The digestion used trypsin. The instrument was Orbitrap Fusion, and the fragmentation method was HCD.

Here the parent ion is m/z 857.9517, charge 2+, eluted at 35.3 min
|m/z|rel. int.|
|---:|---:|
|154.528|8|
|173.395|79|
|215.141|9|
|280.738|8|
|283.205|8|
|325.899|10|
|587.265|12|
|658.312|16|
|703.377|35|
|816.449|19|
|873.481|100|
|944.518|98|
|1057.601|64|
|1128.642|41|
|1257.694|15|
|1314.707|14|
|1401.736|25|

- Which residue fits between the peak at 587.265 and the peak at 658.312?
  Gap 71.047: alanine (A), residue mass 71.037.

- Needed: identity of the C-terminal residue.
  Arginine, R.

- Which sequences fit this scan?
  ELASGEALAGLGAVTQ[Deamidated]AR
Estimated confidence: 90%
Competing matches: none found

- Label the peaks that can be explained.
  703.38: y7; 816.45: y8; 873.48: y9; 944.52: y10; 1057.60: y11; 1128.64: y12; 1257.69: y13; 1314.71: y14; 1401.74: y15; 587.27: b6; 658.31: b7; 215.14: a2

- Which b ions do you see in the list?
  b6 and b7.